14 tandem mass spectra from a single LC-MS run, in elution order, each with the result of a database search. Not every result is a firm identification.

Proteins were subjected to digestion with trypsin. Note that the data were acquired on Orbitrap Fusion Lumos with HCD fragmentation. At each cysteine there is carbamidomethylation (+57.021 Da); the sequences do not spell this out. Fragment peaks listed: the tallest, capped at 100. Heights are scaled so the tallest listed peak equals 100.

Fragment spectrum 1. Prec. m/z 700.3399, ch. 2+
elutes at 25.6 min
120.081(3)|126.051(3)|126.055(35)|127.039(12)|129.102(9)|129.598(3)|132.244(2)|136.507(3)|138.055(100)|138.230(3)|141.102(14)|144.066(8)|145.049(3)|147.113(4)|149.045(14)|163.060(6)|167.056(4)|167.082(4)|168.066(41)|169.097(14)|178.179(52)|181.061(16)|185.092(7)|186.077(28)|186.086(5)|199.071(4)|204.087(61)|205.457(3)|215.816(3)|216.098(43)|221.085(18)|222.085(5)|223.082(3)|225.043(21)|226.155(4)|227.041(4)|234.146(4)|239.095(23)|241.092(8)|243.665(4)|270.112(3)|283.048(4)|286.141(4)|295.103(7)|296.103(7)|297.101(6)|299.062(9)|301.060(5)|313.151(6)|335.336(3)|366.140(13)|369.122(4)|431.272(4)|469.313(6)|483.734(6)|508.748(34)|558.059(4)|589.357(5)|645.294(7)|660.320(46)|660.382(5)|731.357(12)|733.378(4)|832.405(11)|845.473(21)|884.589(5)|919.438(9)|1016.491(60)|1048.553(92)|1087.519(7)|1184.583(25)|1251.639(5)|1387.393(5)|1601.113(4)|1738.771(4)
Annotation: 147.113 y1 +K, 234.146 y2 +S, 660.320 y6, 731.357 y7 +A, 832.405 y8 +T, 919.438 y9 +S, 1016.491 y10 +P, 508.748 y10++, 1087.519 y11 +A, 1184.583 y12 +P, 216.098 b2 +SQ, 313.151 b3 +P, 129.102 y1-H2O, 199.071 b2-NH3, 286.141 internal PST
Likeliest peptide: SQPAPSTAPAEESK (99%)

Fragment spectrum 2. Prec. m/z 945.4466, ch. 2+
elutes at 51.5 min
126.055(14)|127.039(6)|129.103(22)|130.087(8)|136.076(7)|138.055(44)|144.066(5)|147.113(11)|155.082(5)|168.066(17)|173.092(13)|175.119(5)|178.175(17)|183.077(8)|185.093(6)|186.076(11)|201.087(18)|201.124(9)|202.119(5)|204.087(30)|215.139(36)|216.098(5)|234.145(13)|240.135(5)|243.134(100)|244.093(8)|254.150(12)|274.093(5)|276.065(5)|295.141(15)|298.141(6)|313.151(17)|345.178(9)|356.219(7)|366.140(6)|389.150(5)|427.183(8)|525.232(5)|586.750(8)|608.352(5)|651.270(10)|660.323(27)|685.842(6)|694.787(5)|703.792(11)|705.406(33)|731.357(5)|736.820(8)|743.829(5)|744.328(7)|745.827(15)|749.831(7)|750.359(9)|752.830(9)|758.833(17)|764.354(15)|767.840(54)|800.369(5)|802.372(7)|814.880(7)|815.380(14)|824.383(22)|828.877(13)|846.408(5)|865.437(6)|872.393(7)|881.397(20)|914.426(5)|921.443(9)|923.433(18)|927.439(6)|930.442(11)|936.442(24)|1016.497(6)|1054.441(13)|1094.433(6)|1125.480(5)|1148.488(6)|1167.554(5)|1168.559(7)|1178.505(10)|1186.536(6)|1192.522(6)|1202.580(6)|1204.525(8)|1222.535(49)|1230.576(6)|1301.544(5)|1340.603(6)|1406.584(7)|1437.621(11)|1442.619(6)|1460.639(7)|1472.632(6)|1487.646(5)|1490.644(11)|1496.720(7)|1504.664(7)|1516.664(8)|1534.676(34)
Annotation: none made
Likeliest peptide: unidentified

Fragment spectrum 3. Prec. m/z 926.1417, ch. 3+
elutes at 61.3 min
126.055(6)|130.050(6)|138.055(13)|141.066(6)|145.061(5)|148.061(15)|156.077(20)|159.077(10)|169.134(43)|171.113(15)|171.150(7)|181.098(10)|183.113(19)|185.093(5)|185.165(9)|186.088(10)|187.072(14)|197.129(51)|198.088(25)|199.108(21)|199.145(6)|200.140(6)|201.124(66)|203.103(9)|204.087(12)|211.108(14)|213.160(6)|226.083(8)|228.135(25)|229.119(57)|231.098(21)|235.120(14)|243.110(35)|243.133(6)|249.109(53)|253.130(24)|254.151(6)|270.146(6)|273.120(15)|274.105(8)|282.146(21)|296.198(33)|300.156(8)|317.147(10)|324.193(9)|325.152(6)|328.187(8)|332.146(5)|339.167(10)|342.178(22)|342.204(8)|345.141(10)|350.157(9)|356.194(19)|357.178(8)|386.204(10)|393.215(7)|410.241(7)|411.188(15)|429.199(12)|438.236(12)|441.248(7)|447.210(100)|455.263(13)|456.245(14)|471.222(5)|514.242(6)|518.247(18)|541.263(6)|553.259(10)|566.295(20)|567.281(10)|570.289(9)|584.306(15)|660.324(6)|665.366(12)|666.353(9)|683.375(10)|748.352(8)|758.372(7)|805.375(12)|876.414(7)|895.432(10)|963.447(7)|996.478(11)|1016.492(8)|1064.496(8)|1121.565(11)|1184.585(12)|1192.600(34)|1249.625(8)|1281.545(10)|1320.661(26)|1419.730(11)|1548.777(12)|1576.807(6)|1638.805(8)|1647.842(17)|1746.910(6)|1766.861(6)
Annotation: 148.061 y1 +E, 249.109 y2 +T, 350.157 y3 +T, 447.210 y4 +P, 518.247 y5 +A, 1638.805 y16, 1766.861 y18 +GA, 229.119 b2 +EV, 342.204 b3 +I, 456.245 b4 +N, 584.306 b5 +Q, 683.375 b6 +V, 130.050 y1-H2O, 231.098 y2-H2O, 332.146 y3-H2O, 429.199 y4-H2O, 211.108 b2-H2O, 324.193 b3-H2O, 438.236 b4-H2O, 566.295 b5-H2O, 567.281 b5-NH3, 665.366 b6-H2O, 666.353 b6-NH3, 201.124 a2, 228.135 internal VGA, 270.146 internal APT, 274.105 internal ESG, 282.146 internal PTT-H2O, 300.156 internal PTT, 328.187 internal VVE, 342.178 internal NQV, 356.194 internal INQ, 357.178 internal EVGA, 441.248 internal NQVV, 455.263 internal VINQ
Likeliest peptide: EVINQVVEVGAPVTHKGDESGLAPTTE (90%)

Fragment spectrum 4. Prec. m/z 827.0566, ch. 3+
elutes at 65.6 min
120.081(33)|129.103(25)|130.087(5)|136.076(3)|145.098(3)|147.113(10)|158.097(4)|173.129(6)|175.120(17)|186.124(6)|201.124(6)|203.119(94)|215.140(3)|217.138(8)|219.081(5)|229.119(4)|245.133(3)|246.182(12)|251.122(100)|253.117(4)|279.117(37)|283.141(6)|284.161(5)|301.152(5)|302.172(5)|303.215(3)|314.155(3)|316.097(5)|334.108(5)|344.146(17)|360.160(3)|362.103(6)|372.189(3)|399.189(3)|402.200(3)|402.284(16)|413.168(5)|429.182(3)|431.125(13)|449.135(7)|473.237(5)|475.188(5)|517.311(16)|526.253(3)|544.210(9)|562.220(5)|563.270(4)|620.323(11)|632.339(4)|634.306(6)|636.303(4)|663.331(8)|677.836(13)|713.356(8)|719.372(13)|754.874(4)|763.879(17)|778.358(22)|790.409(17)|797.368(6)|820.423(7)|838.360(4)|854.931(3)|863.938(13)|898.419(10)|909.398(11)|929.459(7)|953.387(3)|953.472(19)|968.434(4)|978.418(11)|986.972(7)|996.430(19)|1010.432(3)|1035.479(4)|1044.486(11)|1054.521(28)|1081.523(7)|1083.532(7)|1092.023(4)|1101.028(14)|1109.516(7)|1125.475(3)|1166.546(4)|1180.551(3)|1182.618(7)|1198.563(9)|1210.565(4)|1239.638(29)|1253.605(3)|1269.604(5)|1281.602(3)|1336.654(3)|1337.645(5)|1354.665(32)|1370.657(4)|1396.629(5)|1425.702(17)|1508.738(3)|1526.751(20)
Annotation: 175.120 y1 +R, 303.215 y2 +K, 402.284 y3 +V, 517.311 y4 +D, 632.339 y5 +D, 719.372 y6 +S, 790.409 y7 +A, 953.472 y8 +Y, 1054.521 y9 +T, 1182.618 y10 +K, 1239.638 y11 +G, 620.323 y11++, 1354.665 y12 +N(deam), 677.836 y12++, 1425.702 y13 +A, 713.356 y13++, 1526.751 y14 +T, 763.879 y14++, 820.423 y15++ +I, 863.938 y16++ +S, 929.459 y17++ +M, 986.972 y18++ +D, 1044.486 y19++ +D, 1101.028 y20++ +L, 1166.546 y21++ +M, 279.117 b2 +FM, 1336.654 y12-H2O, 1337.645 y12-NH3, 1508.738 y14-H2O, 754.874 y14-H2O++, 854.931 y16-H2O++, 1035.479 y19-H2O++, 1092.023 y20-H2O++, 251.122 a2, 173.129 internal SI-CO, 186.124 internal GK, 201.124 internal SI, 215.140 internal IT, 217.138 internal ML-CO, 219.081 internal MS, 229.119 internal LD, 245.133 internal ML, 284.161 internal SIT-H2O, 301.152 internal N(deam)GK, 302.172 internal SIT, 316.097 internal DMS-H2O, 334.108 internal DMS, 344.146 internal LDD, 360.160 internal MLD, 362.103 internal DDM, 372.189 internal AN(deam)GK, 402.200 internal N(deam)GKT, 449.135 internal DDMS, 475.188 internal MLDD, 120.081 immonium F, 136.076 immonium Y
Likeliest peptide: FMLDDMSITAN(deam)GKTYASDDVKR (99%)

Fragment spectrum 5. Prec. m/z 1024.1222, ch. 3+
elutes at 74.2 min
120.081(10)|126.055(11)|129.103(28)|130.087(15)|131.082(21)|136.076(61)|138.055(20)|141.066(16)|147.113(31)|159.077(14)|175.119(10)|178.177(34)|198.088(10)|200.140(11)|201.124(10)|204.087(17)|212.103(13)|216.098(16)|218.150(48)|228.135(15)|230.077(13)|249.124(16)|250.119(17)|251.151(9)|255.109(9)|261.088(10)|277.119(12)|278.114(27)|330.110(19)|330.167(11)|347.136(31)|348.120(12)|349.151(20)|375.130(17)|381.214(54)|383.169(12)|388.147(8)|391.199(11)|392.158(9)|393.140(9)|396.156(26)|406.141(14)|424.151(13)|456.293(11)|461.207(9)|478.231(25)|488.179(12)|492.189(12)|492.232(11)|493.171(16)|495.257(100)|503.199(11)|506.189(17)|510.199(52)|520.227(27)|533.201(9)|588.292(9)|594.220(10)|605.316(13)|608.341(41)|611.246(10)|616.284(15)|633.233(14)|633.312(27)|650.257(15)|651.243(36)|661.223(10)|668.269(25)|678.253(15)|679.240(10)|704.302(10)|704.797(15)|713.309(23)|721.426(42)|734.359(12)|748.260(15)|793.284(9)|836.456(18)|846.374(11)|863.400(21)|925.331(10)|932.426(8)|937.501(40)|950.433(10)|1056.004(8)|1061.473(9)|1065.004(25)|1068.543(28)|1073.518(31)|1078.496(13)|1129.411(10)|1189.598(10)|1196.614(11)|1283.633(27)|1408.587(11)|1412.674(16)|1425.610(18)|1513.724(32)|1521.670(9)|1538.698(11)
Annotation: none made
Likeliest peptide: not identified

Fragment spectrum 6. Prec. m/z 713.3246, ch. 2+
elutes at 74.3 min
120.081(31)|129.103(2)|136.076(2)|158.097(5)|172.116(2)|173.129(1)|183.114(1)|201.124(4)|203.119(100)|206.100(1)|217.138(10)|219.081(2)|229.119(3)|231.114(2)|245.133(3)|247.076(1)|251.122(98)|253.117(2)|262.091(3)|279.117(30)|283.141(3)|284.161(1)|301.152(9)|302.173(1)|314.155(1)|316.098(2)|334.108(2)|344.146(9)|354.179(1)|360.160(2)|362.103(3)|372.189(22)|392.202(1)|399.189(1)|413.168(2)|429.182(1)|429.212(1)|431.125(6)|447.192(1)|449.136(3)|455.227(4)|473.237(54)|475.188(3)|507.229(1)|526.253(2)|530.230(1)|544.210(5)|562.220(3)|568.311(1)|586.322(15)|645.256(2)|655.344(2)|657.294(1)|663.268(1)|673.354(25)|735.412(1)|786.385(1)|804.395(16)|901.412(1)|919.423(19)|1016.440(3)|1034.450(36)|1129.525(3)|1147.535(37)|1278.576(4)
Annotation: 301.152 y3 +N(-nh3)GK, 372.189 y4 +A, 473.237 y5 +T, 586.322 y6 +I, 673.354 y7 +S, 804.395 y8 +M, 919.423 y9 +D, 1034.450 y10 +D, 1147.535 y11 +L, 1278.576 y12 +M, 279.117 b2 +FM, 392.202 b3 +L, 507.229 b4 +D, 129.103 y1-H2O, 283.141 y3-H2O, 354.179 y4-H2O, 455.227 y5-H2O, 568.311 y6-H2O, 655.344 y7-H2O, 786.385 y8-H2O, 901.412 y9-H2O, 1016.440 y10-H2O, 1129.525 y11-H2O, 251.122 a2, 173.129 internal SI-CO, 183.114 internal SI-H2O, 201.124 internal SI, 217.138 internal ML-CO, 219.081 internal MS, 229.119 internal LD, 245.133 internal ML, 247.076 internal DM, 284.161 internal SIT-H2O, 302.173 internal SIT, 316.098 internal DMS-H2O, 334.108 internal DMS, 344.146 internal LDD, 360.160 internal MLD, 362.103 internal DDM, 447.192 internal DMSI, 449.136 internal DDMS, 475.188 internal MLDD, 120.081 immonium F
Likeliest peptide: FMLDDMSITAN(-nh3)GK (75%)

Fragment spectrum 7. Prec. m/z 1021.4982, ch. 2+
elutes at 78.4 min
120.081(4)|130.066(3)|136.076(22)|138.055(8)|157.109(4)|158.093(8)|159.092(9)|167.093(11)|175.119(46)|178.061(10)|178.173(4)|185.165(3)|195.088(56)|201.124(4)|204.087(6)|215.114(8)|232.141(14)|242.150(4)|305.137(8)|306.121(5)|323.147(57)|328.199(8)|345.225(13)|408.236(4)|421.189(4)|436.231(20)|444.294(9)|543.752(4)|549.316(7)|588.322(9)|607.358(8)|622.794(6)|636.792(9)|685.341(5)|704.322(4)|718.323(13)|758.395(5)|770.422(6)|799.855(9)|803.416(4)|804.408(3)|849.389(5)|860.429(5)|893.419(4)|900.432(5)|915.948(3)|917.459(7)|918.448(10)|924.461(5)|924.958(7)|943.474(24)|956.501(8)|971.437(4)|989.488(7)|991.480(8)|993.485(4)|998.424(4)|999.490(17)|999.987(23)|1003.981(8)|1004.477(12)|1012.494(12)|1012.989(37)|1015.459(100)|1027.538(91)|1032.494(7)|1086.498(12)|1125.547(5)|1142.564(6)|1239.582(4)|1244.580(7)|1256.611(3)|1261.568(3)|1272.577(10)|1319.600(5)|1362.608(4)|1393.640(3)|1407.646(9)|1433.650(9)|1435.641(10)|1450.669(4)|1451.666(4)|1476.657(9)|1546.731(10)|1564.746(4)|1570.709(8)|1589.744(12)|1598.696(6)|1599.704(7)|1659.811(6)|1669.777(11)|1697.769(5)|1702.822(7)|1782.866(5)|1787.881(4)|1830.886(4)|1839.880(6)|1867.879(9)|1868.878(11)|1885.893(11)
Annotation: none made
Likeliest peptide: no peptide assigned

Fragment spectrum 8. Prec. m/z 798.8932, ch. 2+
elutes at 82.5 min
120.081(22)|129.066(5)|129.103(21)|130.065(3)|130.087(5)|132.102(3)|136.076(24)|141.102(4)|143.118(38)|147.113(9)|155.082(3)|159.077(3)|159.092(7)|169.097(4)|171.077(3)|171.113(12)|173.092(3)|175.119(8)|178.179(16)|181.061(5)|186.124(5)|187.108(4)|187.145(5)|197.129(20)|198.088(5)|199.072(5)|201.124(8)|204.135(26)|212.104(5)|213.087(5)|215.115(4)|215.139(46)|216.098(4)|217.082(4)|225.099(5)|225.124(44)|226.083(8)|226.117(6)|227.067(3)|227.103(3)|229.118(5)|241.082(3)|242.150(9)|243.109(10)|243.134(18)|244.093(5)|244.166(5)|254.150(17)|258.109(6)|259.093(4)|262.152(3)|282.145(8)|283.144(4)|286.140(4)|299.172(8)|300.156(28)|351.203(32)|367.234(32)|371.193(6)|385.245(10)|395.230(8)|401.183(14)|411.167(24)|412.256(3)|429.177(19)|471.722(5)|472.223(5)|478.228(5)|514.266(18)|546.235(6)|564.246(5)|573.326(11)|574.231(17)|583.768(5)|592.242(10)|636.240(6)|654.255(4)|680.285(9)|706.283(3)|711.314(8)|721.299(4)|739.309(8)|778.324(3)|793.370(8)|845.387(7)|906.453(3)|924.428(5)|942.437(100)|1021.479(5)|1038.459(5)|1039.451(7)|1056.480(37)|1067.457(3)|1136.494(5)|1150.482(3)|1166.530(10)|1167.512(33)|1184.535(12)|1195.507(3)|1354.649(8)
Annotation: 147.113 y1 +K, 204.135 y2 +G, 351.203 y3 +F, 514.266 y4 +Y, 845.387 y7 +N(-nh3)FS, 942.437 y8 +P, 471.722 y8++, 1056.480 y9 +N, 1184.535 y10 +Q, 1354.649 y12 +GI, 243.134 b2 +EL, 300.156 b3 +G, 129.103 y1-H2O, 130.087 y1-NH3, 186.124 y2-H2O, 187.108 y2-NH3, 924.428 y8-H2O, 1039.451 y9-NH3, 1166.530 y10-H2O, 1167.512 y10-NH3, 583.768 y10-H2O++, 225.124 b2-H2O, 282.145 b3-H2O, 395.230 b4-H2O, 215.139 a2, 143.118 internal LG-CO, 171.113 internal LG, 212.104 internal NP, 215.115 internal QN-CO, 242.150 internal IQ, 243.109 internal QN, 299.172 internal GIQ, 412.256 internal LGIQ, 429.177 internal PN(-nh3)FS, 592.242 internal PN(-nh3)FSY, 739.309 internal PN(-nh3)FSYF, 120.081 immonium F, 136.076 immonium Y, 472.223 y8++ isotope
Likeliest peptide: ELGIQNPN(-nh3)FSYFGK (70%)

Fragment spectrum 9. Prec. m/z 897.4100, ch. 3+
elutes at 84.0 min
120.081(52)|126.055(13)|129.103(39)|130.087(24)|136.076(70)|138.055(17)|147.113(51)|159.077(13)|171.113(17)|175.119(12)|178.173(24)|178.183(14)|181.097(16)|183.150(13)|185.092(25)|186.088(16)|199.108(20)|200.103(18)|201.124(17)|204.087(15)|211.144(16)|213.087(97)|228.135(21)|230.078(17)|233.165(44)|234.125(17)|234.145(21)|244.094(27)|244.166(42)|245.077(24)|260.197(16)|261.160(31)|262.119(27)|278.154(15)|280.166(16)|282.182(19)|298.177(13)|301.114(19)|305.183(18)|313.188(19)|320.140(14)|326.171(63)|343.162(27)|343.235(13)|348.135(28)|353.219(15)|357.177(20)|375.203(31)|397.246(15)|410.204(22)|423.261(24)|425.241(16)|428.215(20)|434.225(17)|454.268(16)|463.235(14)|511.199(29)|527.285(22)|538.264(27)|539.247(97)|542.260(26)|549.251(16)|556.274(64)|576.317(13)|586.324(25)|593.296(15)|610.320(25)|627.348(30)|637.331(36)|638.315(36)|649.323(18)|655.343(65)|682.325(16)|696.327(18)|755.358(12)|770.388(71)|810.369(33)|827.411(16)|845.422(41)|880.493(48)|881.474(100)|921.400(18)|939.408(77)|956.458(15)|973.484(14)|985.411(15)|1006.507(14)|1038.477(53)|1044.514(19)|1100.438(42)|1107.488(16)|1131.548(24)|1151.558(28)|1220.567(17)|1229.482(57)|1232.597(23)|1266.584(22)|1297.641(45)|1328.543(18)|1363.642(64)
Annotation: 147.113 y1 +K, 260.197 y2 +L, 423.261 y3 +Y, 586.324 y4 +Y, 845.422 y6 +GW(ox), 973.484 y7 +Q, 1044.514 y8 +A, 1131.548 y9 +S, 1232.597 y10 +T, 261.160 b2 +IF, 375.203 b3 +N, 129.103 y1-H2O, 130.087 y1-NH3, 956.458 y7-NH3, 233.165 a2, 301.114 internal AND, 120.081 immonium F, 136.076 immonium Y
Likeliest peptide: IFNFGTDEYANDATSAQGW(ox)YYLK (75%)

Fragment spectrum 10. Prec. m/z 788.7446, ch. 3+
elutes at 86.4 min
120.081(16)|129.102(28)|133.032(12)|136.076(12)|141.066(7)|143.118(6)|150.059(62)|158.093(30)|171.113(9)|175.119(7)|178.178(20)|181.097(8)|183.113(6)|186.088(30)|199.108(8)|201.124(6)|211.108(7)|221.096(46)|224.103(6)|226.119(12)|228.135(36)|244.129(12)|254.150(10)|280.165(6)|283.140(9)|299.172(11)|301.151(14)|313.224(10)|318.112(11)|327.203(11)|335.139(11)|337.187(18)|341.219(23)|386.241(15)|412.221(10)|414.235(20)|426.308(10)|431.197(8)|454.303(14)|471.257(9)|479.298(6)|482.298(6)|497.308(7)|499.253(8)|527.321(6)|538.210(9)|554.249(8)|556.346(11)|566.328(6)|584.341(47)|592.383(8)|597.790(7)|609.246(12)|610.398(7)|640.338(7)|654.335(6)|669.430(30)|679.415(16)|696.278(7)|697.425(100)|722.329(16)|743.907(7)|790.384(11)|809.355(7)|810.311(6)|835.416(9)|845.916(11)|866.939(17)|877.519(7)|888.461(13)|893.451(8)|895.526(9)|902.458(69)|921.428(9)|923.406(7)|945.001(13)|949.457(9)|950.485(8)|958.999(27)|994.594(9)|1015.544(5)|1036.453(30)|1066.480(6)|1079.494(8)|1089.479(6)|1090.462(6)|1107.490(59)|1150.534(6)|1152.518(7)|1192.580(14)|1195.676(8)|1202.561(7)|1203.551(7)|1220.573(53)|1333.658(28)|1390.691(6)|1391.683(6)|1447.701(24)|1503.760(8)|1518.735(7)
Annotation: 150.059 y1 +M, 221.096 y2 +A, 335.139 y3 +N, 244.129 b2 +DK, 301.151 b3 +G, 414.235 b4 +I, 471.257 b5 +G, 584.341 b6 +L, 697.425 b7 +I, 895.526 b9 +PT, 994.594 b10 +V, 1195.676 b12 +NS, 743.907 b15++ +PGH, 866.939 b17++ +MD, 902.458 b18++ +A, 958.999 b19++ +I, 1015.544 b20++ +L, 318.112 y3-NH3, 431.197 y4-NH3, 1152.518 y11-NH3, 226.119 b2-H2O, 283.140 b3-H2O, 199.108 b4-NH3++, 566.328 b6-H2O, 679.415 b7-H2O, 877.519 b9-H2O, 893.451 b18-H2O++, 950.485 b19-NH3++, 386.241 a4, 556.346 a6, 669.430 a7, 228.135 internal GIG, 299.172 internal LNA, 341.219 internal ILN, 412.221 internal PTVN, 499.253 internal PTVNS, 538.210 internal PGHMD, 609.246 internal PGHMDA
Likeliest peptide: DKGIGLIPTVNSPGHMDAILNAM (99%)

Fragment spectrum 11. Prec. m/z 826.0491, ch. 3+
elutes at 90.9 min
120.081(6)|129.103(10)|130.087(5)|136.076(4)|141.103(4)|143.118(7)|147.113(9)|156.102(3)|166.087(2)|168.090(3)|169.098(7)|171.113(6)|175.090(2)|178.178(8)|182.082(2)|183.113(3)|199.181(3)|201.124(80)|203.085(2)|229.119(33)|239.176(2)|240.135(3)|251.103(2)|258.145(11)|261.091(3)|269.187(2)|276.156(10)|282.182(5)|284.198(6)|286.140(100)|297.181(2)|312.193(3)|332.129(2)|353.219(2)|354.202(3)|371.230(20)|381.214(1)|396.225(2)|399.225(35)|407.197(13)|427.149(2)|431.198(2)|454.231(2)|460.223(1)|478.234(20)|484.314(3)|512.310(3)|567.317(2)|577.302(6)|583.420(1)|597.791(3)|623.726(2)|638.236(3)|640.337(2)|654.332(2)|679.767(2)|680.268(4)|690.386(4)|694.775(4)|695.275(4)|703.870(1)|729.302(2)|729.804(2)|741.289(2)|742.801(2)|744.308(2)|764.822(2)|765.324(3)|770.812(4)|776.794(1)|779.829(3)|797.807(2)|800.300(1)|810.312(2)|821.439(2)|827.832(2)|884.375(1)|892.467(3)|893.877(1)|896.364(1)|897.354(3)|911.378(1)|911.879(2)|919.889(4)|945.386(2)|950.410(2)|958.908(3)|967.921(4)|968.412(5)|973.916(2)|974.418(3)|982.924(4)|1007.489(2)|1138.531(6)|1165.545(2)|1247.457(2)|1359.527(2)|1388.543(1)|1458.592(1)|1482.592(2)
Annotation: none made
Likeliest peptide: no reliable match

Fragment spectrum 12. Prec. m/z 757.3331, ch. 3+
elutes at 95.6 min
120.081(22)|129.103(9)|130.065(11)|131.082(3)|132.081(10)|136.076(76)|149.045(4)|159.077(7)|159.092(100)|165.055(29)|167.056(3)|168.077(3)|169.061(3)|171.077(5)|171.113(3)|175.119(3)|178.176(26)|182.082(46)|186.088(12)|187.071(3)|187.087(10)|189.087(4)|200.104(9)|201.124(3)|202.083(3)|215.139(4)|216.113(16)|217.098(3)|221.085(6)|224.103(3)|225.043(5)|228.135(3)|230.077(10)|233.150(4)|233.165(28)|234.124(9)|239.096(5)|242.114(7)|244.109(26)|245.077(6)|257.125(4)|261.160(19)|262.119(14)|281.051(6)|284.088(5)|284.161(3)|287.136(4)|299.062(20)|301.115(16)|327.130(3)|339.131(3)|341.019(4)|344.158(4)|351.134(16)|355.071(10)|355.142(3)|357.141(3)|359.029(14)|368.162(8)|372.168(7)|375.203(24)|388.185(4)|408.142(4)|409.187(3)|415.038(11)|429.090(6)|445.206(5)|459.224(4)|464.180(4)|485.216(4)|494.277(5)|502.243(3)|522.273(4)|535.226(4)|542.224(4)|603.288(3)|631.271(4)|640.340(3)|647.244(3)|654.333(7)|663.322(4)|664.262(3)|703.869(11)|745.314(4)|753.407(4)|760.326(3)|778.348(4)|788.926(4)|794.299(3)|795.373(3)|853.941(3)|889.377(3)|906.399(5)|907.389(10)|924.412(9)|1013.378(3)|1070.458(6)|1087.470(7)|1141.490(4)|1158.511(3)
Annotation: 182.082 y1 +Y, 368.162 y2 +W, 261.160 b2 +IF, 375.203 b3 +N, 522.273 b4 +F, 795.373 b7 +GTD, 924.412 b8 +E, 1087.470 b9 +Y, 1158.511 b10 +A, 778.348 b7-NH3, 906.399 b8-H2O, 907.389 b8-NH3, 1070.458 b9-NH3, 1141.490 b10-NH3, 233.165 a2, 494.277 a4, 131.082 internal GT-CO, 159.077 internal GT, 171.077 internal TS-H2O, 186.088 internal AN, 187.071 internal DA, 189.087 internal TS, 200.104 internal AQ, 202.083 internal ND-CO, 216.113 internal GW-CO, 230.077 internal ND, 234.124 internal FN-CO, 244.109 internal GW, 245.077 internal DE, 257.125 internal AQG, 262.119 internal FN, 287.136 internal SAQ, 301.115 internal AND, 344.158 internal SAQG, 372.168 internal QGW, 388.185 internal TSAQ, 408.142 internal DEY, 409.187 internal FNF, 464.180 internal YAND, 120.081 immonium F, 136.076 immonium Y, 159.092 immonium W
Likeliest peptide: IFNFGTDEYANDATSAQGWY (90%)

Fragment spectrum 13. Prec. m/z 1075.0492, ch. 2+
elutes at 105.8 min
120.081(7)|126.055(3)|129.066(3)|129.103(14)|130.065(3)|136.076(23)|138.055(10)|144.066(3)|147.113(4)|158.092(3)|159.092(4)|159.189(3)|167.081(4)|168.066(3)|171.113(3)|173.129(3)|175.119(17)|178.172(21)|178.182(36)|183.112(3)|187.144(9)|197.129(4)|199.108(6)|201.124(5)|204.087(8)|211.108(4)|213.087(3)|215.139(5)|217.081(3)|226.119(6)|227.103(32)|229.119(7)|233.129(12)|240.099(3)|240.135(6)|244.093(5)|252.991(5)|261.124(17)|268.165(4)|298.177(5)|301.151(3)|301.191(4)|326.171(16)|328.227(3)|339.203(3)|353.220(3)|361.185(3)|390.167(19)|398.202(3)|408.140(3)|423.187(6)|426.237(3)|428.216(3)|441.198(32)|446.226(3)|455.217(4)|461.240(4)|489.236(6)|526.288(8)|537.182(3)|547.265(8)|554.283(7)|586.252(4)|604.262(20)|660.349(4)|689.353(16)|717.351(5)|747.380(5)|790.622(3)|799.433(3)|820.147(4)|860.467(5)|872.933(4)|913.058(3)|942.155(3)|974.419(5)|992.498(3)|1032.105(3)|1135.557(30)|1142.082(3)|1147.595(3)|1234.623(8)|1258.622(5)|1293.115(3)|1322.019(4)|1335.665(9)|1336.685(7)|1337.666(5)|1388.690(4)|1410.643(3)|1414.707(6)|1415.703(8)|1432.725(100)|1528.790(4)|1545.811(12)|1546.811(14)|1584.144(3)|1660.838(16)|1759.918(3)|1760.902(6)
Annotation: 175.119 y1 +R, 361.185 y3 +AD, 547.265 y4 +W, 660.349 y5 +I, 747.380 y6 +S, 860.467 y7 +L, 1135.557 y10 +GSM, 1234.623 y11 +V, 1335.665 y12 +T, 1432.725 y13 +P, 1545.811 y14 +L, 1660.838 y15 +D, 1759.918 y16 +V, 261.124 b2 +YP, 390.167 b3 +E, 489.236 b4 +V, 604.262 b5 +D, 717.351 b6 +L, 158.092 y1-NH3, 1414.707 y13-H2O, 1415.703 y13-NH3, 1528.790 y14-NH3, 586.252 b5-H2O, 233.129 a2, 461.240 a4, 689.353 a6, 171.113 internal PT-CO, 173.129 internal TV-CO, 183.112 internal TV-H2O, 199.108 internal PT, 201.124 internal TV, 211.108 internal EV-H2O, 227.103 internal PE, 229.119 internal EV, 298.177 internal PTV, 326.171 internal PEV, 441.198 internal PEVD, 554.283 internal PEVDL, 136.076 immonium Y, 159.092 immonium W, 1546.811 y14 isotope
Likeliest peptide: YPEVDLPTVGSMLSIWADR (90%)

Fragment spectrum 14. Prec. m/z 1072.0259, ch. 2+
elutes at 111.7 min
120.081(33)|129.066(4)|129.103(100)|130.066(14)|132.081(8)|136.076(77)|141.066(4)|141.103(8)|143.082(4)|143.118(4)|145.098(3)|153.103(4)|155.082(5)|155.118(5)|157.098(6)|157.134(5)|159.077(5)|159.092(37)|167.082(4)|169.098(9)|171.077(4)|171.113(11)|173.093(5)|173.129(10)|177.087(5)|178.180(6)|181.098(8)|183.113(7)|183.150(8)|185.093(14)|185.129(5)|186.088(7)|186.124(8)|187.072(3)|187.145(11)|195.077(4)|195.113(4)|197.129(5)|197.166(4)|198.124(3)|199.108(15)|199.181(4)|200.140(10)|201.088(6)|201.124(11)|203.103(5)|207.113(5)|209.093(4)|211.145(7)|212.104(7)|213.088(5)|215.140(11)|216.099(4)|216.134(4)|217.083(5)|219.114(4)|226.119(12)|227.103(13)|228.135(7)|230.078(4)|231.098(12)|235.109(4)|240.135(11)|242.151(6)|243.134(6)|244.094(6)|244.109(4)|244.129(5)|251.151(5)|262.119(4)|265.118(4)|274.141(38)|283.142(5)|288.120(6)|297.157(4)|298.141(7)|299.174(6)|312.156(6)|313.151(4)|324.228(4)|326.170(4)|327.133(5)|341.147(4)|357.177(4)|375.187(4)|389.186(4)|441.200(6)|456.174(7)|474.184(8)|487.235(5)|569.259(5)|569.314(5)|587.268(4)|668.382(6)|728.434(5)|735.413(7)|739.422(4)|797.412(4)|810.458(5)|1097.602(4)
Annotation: 177.087 y2 +SA, 274.141 y3 +P, 375.187 y4 +T, 231.098 b2 +TE, 288.120 b3 +G, 474.184 b5 +AD, 587.268 b6 +I, 797.412 b8 +PI, 159.077 y2-H2O, 357.177 y4-H2O, 213.088 b2-H2O, 341.147 b4-H2O, 456.174 b5-H2O, 569.259 b6-H2O, 203.103 a2, 159.092 immonium W
Likeliest peptide: TEGADIPIIGGMVAAWADTPSA (75%)